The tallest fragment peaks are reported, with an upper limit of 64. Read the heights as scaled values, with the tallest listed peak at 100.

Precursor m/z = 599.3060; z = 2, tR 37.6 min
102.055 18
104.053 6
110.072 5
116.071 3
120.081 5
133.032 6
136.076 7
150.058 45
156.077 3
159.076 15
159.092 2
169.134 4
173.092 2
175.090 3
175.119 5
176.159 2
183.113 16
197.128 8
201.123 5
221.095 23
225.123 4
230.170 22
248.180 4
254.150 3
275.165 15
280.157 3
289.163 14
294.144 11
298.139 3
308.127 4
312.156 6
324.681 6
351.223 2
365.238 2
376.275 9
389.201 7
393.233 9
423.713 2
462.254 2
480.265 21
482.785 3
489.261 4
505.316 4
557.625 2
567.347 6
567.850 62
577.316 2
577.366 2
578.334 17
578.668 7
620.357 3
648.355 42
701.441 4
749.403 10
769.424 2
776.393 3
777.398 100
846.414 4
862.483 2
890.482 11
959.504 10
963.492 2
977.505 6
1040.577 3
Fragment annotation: 102.055 is immonium E, 104.053 is immonium M, 136.076 is immonium Y, 150.058 is y1, 159.076 is int SA, 183.113 is int IS-H2O, 201.123 is int IS, 221.095 is y2, 230.170 is tag ion, 298.139 is int PAE, 308.127 is y3, 365.238 is a1, 393.233 is b1, 462.254 is b2-H2O, 480.265 is b2, 577.316 is b3, 620.357 is a4, 648.355 is b4, 749.403 is a5, 777.398 is b5, 862.483 is a6, 890.482 is b6, 959.504 is b7-H2O, 977.505 is b7
Leading candidate: [+229.1629]-YSPAEISAM - 99%
Chemical formula: C50[13C]4H85N10[15N]O17S; Calculated mass: 1196.5950 Da; Mass error: +2.0 ppm; Backbone bonds with an ion: 8 of 8; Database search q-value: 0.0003; Source protein: Chaperone protein DnaK (dnaK, A0A6P1ZEN0); Species: Oceanidesulfovibrio marinus; Observed mass: 1196.597 Da; Order not fixed by the main ion series: none

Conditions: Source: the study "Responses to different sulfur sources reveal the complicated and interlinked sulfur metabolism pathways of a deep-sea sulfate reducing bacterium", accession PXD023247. Organism: Oceanidesulfovibrio marinus. The proteins had been digested by trypsin. Data were collected with HCD fragmentation on Q Exactive Plus.